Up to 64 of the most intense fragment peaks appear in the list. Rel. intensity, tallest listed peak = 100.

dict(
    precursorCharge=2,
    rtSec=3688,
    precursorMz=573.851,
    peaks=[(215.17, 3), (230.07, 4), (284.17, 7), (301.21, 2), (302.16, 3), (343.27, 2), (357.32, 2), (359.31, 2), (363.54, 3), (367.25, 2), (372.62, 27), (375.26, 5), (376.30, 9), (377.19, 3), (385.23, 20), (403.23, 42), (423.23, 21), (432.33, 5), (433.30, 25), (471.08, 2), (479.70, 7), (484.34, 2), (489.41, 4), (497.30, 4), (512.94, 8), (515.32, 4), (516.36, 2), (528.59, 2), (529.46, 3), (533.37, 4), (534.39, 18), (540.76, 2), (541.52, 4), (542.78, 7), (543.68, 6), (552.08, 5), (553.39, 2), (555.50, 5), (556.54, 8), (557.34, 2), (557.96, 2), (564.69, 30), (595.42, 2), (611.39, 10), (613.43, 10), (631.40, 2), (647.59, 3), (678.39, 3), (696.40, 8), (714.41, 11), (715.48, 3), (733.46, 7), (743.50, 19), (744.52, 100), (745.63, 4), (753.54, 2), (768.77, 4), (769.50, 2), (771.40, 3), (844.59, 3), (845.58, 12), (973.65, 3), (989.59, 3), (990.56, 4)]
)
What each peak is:
b3-H2O: 284.17
b3: 302.16
a4: 375.26
y1: 376.30
y1+i: 377.19
b4-H2O: 385.23
b4: 403.23
y6^2: 423.23
y2: 433.30
y3: 534.39
precursor-H2O^2: 564.69
b6-H2O: 595.42
b6: 613.43
y4: 647.59
b7-H2O: 696.40
b7: 714.41
b7+i: 715.48
a8: 743.50
y5: 744.52
y5+i: 745.63
b8: 771.40
y6: 845.58
Possible identities:
* TSITPLTGK[TMT6plex], 99%
Molecular formula: C48[13C]4H92N11[15N]O16; Theoretical neutral mass: 1145.6859 Da; Cleavages seen: 6 of 8; From protein: Transcriptional regulator AbrB (Synpcc7942_1969, Q31LS0); Protein's organism: Synechococcus elongatus; Neutral mass: 1145.687 Da; Order taken from the database: T1-I3

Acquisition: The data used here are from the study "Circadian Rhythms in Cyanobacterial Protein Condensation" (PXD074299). The origin of the sample is Synechococcus elongatus PCC 7942 = FACHB-805. The sample: strain: PCC 7942; time: dusk; extract: insoluble pellet fraction. Protease: trypsin. Run on Orbitrap Fusion Lumos, fragmented with CID. Fragment m/z values are accurate only to about 0.5.